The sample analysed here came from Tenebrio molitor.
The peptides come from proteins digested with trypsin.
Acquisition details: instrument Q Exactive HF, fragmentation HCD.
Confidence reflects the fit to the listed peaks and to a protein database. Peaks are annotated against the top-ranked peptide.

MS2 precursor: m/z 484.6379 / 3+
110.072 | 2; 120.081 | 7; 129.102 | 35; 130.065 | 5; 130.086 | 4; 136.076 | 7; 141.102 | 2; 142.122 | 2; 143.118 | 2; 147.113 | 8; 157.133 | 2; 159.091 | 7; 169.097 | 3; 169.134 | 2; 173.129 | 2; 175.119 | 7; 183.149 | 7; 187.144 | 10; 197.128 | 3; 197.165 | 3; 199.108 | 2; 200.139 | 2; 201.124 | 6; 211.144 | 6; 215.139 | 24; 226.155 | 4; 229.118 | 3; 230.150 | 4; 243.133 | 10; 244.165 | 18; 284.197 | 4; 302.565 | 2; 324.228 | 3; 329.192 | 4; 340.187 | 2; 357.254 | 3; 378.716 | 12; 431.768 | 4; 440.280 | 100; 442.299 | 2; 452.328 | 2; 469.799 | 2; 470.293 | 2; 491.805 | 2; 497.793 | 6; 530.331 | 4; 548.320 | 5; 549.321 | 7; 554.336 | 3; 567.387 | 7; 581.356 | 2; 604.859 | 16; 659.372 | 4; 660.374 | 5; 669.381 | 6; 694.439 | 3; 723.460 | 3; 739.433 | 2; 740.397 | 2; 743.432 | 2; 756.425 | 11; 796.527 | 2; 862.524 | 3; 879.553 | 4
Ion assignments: y1-H2O (129.102), y1-NH3 (130.086), y1 (147.113), imm. W (159.091), y2-H2O (226.155), y2 (244.165), y5++ (284.197), b3-NH3 (340.187), y3 (357.254), a4 (442.299), b4 (470.293), y8++ (491.805), y5 (567.387), b6-NH3 (740.397), y7 (796.527)
Peptide call: KIDIWTKPILPK [90%]
Modifications: none; Molecular formula: C71H118N16O16; Theoretical neutral mass: 1450.8912 Da; Precursor mass error: +0.5 ppm; Cleavages seen: 6 of 11; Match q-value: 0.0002; Source protein: Alpha-galactosidase (GEV33_008495, A0A8J6LC79); Location: 1110-1121; Observed mass: 1450.892 Da